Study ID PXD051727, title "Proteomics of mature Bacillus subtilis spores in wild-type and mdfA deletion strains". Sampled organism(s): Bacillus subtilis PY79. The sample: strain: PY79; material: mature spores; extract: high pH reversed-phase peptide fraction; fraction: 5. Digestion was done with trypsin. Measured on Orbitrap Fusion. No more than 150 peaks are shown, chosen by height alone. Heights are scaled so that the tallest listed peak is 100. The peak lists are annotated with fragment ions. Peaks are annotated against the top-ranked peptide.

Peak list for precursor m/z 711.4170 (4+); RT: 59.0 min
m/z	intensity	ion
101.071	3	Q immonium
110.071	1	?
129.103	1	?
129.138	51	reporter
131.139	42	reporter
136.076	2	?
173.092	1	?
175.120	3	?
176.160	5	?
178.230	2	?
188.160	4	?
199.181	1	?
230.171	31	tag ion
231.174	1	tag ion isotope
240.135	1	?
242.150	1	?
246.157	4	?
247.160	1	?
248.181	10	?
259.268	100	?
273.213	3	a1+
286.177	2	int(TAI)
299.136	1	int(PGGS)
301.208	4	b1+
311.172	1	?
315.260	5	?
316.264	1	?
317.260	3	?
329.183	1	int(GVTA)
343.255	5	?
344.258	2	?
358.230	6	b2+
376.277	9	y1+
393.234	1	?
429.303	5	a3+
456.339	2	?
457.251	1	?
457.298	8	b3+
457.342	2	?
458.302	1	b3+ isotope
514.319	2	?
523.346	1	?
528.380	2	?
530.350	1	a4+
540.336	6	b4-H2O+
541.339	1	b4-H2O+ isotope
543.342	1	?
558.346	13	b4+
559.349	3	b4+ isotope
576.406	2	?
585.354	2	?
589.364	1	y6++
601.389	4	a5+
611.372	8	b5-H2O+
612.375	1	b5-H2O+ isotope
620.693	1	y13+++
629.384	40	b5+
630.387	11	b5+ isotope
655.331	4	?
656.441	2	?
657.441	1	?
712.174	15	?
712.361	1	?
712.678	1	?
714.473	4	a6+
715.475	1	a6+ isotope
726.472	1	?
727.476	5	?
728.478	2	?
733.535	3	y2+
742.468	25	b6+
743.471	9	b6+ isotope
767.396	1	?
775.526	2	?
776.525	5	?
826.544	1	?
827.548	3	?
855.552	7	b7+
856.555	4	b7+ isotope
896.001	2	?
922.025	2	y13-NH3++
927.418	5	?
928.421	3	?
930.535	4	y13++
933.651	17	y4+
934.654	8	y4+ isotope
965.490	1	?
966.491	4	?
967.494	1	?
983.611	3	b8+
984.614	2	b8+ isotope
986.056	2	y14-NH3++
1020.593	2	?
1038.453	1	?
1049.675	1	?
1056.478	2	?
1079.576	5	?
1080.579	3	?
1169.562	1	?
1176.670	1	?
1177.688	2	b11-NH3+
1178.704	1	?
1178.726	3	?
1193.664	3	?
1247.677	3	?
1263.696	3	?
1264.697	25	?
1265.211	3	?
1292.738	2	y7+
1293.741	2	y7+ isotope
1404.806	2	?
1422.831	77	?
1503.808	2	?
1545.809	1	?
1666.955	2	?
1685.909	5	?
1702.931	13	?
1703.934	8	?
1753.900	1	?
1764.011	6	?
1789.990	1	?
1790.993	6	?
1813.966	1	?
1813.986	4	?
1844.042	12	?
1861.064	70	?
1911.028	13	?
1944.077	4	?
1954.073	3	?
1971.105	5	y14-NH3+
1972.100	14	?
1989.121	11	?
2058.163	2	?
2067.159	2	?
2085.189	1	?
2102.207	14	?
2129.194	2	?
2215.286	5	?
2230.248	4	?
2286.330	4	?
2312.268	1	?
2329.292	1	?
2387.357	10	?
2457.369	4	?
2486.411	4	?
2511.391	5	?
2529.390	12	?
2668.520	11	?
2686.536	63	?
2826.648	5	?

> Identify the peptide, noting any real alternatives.
(tmt)-AGVTAIIQPGGSIRDEDSIK(tmt)K(tmt)
Certainty: probable

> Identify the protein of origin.
Bifunctional purine biosynthesis protein PurH (purH, P12048), residues 474 to 494.

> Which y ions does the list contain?
y1, y2, y4, y6, y7 and y13.

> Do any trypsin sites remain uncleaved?
Uncut after R14 and K20; total 2.

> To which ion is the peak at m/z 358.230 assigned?
The identity of the m/z 358.230 peak is b2+: the first 2 residues (AG), charge 1+.